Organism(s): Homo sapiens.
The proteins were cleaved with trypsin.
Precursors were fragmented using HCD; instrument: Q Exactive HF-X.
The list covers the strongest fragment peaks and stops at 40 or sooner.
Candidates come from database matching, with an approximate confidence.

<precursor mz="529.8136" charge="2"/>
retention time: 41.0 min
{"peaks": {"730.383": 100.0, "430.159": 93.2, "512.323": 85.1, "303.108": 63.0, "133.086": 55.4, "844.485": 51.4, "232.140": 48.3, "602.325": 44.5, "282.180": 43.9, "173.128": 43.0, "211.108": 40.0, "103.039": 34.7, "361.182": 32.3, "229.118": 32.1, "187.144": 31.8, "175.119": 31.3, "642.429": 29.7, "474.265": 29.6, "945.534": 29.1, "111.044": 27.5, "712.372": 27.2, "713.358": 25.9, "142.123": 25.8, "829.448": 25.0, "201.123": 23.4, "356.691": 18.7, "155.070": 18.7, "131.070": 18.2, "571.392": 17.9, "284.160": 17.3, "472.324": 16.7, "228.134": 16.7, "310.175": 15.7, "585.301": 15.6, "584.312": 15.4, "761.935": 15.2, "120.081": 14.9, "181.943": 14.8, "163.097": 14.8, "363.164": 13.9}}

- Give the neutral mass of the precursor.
  Applying (m/z − 1.00728) × 2 yields 1057.613 Da.

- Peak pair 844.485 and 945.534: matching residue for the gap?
  Gap of 101.049 observed, consistent with residue mass 101.048 for threonine (T).

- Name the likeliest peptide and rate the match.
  {"LTSDAVALLR": 0.99}

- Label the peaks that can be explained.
  175.119 → y1
187.144 → a2
284.160 → b3-H2O
472.324 → y4
571.392 → y5
642.429 → y6
844.485 → y8
945.534 → y9

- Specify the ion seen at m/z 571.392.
  The peak at m/z 571.392 is y5: the last 5 residues (VALLR), charge 1+.

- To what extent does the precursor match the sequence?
  Using the theoretical m/z of 529.8139, one obtains an error of -0.5 ppm.

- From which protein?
  Epidermal growth factor receptor kinase substrate 8-like protein 1 (EPS8L1, Q8TE68), residues 374 to 383.